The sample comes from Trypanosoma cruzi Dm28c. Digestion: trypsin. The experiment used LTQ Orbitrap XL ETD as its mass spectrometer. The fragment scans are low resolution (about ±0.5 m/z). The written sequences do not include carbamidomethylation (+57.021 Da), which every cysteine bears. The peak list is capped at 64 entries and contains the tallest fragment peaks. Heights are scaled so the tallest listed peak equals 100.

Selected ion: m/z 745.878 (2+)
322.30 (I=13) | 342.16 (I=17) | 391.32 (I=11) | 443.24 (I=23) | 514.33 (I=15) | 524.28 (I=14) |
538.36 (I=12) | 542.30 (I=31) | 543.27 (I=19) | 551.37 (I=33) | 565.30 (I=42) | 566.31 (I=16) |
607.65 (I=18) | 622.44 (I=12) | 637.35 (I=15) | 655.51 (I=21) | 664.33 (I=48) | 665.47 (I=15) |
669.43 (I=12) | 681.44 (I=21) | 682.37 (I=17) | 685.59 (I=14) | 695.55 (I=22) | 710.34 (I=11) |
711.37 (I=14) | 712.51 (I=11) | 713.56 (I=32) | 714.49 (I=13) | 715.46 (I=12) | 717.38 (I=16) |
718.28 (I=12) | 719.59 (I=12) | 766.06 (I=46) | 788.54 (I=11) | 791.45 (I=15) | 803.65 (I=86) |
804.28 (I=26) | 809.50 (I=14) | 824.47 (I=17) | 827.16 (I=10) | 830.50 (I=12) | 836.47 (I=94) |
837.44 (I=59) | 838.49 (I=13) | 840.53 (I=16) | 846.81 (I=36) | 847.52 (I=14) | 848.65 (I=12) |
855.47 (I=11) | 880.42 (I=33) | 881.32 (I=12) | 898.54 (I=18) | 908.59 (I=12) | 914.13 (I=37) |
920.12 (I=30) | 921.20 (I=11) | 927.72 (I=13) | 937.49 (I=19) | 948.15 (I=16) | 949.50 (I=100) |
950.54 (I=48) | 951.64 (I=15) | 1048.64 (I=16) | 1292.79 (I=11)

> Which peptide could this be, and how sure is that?
* TPEDVITAVNEFR	secure

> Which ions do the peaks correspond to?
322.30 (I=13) [y2] | 342.16 (I=17) [?] | 391.32 (I=11) [?] | 443.24 (I=23) [b4] | 514.33 (I=15) [a5] | 524.28 (I=14) [b5-H2O] |
538.36 (I=12) [?] | 542.30 (I=31) [b5] | 543.27 (I=19) [?] | 551.37 (I=33) [?] | 565.30 (I=42) [y4] | 566.31 (I=16) [y4 isotope] |
607.65 (I=18) [?] | 622.44 (I=12) [?] | 637.35 (I=15) [b6-H2O] | 655.51 (I=21) [b6] | 664.33 (I=48) [y5] | 665.47 (I=15) [y5 isotope] |
669.43 (I=12) [?] | 681.44 (I=21) [?] | 682.37 (I=17) [?] | 685.59 (I=14) [?] | 695.55 (I=22) [y12++] | 710.34 (I=11) [?] |
711.37 (I=14) [?] | 712.51 (I=11) [?] | 713.56 (I=32) [?] | 714.49 (I=13) [?] | 715.46 (I=12) [?] | 717.38 (I=16) [y6-H2O] |
718.28 (I=12) [?] | 719.59 (I=12) [?] | 766.06 (I=46) [?] | 788.54 (I=11) [?] | 791.45 (I=15) [?] | 803.65 (I=86) [?] |
804.28 (I=26) [?] | 809.50 (I=14) [b8-H2O] | 824.47 (I=17) [?] | 827.16 (I=10) [?] | 830.50 (I=12) [?] | 836.47 (I=94) [y7] |
837.44 (I=59) [y7 isotope] | 838.49 (I=13) [?] | 840.53 (I=16) [?] | 846.81 (I=36) [?] | 847.52 (I=14) [?] | 848.65 (I=12) [?] |
855.47 (I=11) [?] | 880.42 (I=33) [?] | 881.32 (I=12) [?] | 898.54 (I=18) [a9] | 908.59 (I=12) [b9-H2O] | 914.13 (I=37) [?] |
920.12 (I=30) [?] | 921.20 (I=11) [?] | 927.72 (I=13) [?] | 937.49 (I=19) [?] | 948.15 (I=16) [?] | 949.50 (I=100) [y8] |
950.54 (I=48) [y8 isotope] | 951.64 (I=15) [?] | 1048.64 (I=16) [y9] | 1292.79 (I=11) [y11]

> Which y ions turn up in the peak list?
y2, y4, y5, y7, y8, y9, y11 and y12.

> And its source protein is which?
C3H1-type domain-containing protein (TCDM_06893, V5AVN6), residues 71 to 83.